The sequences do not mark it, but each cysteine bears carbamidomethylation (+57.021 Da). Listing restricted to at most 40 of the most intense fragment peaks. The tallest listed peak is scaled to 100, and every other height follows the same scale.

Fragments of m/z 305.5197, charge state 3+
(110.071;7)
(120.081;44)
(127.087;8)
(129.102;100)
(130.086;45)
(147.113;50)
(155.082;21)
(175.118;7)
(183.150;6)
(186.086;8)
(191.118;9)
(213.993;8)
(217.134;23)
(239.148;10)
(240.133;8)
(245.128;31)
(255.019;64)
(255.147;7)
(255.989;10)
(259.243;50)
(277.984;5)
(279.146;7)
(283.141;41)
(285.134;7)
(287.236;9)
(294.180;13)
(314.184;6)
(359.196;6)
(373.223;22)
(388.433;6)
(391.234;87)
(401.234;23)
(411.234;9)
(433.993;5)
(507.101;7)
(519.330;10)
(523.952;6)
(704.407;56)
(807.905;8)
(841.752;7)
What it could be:
- LPGQKPFK, confident
Precursor mass error: -1.4 ppm
Matched intensity: 60%
Protein's organism: Homo sapiens
Neutral mass: 913.537 Da
Peak identities:
y1: 147.11
y2: 294.18
y3: 391.23
y4: 519.33
y6: 704.41
y7 2+: 401.23
y1-H2O: 129.10
y1-NH3: 130.09
y3-H2O: 373.22
a2: 183.15
PGQ internal: 283.14
GQK internal: 314.18
PGQK internal: 411.23
imm. F: 120.08

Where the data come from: Organism: Homo sapiens. Enzyme: trypsin. The peptide ions were fragmented by HCD.